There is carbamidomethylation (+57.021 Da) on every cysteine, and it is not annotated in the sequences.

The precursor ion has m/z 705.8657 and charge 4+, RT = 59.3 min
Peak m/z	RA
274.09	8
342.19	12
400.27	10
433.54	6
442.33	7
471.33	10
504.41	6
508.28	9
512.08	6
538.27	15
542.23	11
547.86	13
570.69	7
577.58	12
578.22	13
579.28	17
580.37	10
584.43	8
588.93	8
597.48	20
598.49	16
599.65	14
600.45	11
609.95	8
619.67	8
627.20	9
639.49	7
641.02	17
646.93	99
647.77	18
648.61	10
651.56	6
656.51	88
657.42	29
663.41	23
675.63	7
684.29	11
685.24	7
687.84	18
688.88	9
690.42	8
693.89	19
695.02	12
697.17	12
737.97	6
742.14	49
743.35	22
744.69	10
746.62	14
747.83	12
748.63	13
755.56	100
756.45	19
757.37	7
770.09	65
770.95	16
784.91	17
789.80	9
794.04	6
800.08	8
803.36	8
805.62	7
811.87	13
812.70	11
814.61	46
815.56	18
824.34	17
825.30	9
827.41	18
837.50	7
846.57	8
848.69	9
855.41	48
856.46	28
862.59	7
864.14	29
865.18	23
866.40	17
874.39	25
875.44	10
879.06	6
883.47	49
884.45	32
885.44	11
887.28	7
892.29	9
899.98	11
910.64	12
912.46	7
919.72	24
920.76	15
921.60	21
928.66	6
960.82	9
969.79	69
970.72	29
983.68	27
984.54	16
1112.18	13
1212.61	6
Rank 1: GNK[Acetyl]KKPGMPNVSNDLSQKLYATMEK
Probability: 55%
Other possibilities: GNKK[Acetyl]KPGMPNVSNDLSQKLYATMEK, 20%; GNKKK[Acetyl]PGMPNVSNDLSQKLYATMEK, 15%; [Acetyl]-GNKKKPGMPNVSNDLSQKLYATMEK, 5%
Protein: Histone acetyltransferase p300 (EP300, Q09472)
Residues: 1566-1590
Protein's organism: Homo sapiens
Precursor neutral mass: 2819.434 Da
Interpreted peaks for the leading candidate:
508.28  y4
579.28  y5 +A
742.14  y6 +Y
855.41  y7 +L
814.61  y14²⁺
864.14  y15²⁺ +V
969.79  y17²⁺ +PN
646.93  y17³⁺
1112.18  y20²⁺ +PGM
342.19  b3 +GNK[Acetyl]
883.47  b8
547.86  b10²⁺ +PN
597.48  b11²⁺ +V
641.02  b12²⁺ +S
755.56  b14²⁺ +ND
811.87  b15²⁺ +L
919.72  b17²⁺ +SQ
837.50  y7-H2O
846.57  b16-H2O²⁺
656.51  y11²⁺ or b18³⁺
983.68  b18²⁺ or y8
856.46  y7 M+1
884.45  b8 M+1

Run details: The digesting enzyme was trypsin. The fragmentation method was CID, and the measurements were made on LTQ Orbitrap Elite. Fragment masses are of low resolution, good to about 0.5 m/z.